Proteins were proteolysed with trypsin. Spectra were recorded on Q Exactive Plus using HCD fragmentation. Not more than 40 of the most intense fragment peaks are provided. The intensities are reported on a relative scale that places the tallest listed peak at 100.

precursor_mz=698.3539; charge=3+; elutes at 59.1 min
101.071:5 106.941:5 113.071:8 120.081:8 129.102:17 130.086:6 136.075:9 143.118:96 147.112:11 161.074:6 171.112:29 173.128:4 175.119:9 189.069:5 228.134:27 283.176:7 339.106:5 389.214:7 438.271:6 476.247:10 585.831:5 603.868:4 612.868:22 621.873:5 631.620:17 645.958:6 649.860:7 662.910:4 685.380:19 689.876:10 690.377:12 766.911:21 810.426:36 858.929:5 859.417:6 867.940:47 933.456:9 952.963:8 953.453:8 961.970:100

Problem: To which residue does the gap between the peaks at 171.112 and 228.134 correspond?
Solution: The gap equals 57.022 and corresponds to glycine (G), which has a residue mass of 57.021.

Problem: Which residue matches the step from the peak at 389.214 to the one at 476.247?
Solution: Gap 87.033: serine (S), residue mass 87.032.

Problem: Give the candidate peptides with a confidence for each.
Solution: AVGMDSYAQRPVQTLSGGQK 99%

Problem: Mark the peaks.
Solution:
101.07	imm. Q
129.10	y1-18
130.09	y1-17
136.08	imm. Y
143.12	a2
147.11	y1
161.07	internal GM-28
171.11	b2
189.07	internal GM
228.13	b3
389.21	y4
476.25	y5
585.83	y11^2
649.86	y12^2
685.38	y13^2
690.38	y7
766.91	y14^2
810.43	y15^2
858.93	y16-18^2
867.94	y16^2
933.46	y17^2
952.96	y18-18^2
953.45	y18-17^2
961.97	y18^2